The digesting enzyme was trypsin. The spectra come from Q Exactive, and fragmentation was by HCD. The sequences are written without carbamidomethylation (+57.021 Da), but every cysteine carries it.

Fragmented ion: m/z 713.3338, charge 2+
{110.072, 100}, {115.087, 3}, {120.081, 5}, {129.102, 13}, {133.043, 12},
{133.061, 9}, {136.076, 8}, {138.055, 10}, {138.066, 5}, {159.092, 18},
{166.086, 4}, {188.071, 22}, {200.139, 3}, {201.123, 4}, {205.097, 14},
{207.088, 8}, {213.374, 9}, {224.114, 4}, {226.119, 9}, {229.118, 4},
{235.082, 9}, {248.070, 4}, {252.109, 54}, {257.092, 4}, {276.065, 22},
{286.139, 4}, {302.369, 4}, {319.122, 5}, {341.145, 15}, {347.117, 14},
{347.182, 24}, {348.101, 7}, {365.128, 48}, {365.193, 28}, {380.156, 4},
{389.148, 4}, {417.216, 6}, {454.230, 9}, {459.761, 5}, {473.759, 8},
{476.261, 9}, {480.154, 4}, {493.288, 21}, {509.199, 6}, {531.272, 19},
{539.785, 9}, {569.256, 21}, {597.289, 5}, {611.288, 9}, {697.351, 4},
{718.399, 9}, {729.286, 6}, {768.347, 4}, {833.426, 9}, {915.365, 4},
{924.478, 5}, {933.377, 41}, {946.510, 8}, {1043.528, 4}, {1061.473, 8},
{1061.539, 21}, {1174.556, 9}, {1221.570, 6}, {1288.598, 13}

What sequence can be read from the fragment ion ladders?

Precursor m/z 713.3338, charge 2+, neutral mass 1424.653 Da.

In the y series, reading runs from the C-terminus and begins at water plus a proton (19.018):
y1 205.097: +186.079 = W
y2 365.128: +160.031 = C(+57.02)
y3 480.154: +115.026 = D
y(n) 933.377: +453.223 = unidentified residues
y(n) 1061.473: +128.096 = K
y(n) 1174.556: +113.083 = L/I
y(n) 1288.598: +114.042 = N
From the last y ion to the whole peptide (MH+): 137.06 = H

The b ions, taken from the N-terminus, build up from a proton (1.007):
b2 252.109: +251.102 = perhaps H + N (order unknown)
b3 365.193: +113.084 = L/I
b4 493.288: +128.095 = K
b6 718.399: +225.111 = perhaps P + Q (order unknown)
b7 833.426: +115.027 = D
b8 946.510: +113.084 = L/I
b9 1061.539: +115.029 = D
b10 1221.570: +160.031 = C(+57.02)
MH+ less water exceeds the last b ion by 186.08, corresponding to W

These steps get as far as HNLK[gap 225.111]DLDCW, leaving the gaps open. Any L could be I.

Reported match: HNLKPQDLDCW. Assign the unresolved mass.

PQ accounts for the 225.111 gap (calc. 225.111).
The peptide's calculated mass is 1424.651 Da.

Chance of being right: 99%
Ions assigned: immonium H = 110.072; b2+ = 252.109; y2+ = 365.128; y7+ = 933.377; b3+ = 365.193; b3-H2O+ = 347.182; int DC = 276.065; int PQDLD = 569.256; b9+ = 1061.539; b4+ = 493.288; b9++ = 531.272; immonium W = 159.092; int PQD = 341.145; y1+ = 205.097; y2-H2O+ = 347.117; y10+ = 1288.598; immonium C(cam) = 133.043; b7+ = 833.426; int PQ = 226.119; b4-NH3+ = 476.261; b10++ = 611.288; b6+ = 718.399; int PQDL = 454.230; y9+ = 1174.556; b2-NH3+ = 235.082; b8+ = 946.510; y8+ = 1061.473; b8++ = 473.759; b7++ = 417.216; int PQDLDC = 729.286; b10+ = 1221.570; int DL = 229.118; a2+ = 224.114; int LDC = 389.148; int DL-CO = 201.123; y7-H2O+ = 915.365; b9-H2O+ = 1043.528; y3+ = 480.154; int DC-CO = 248.070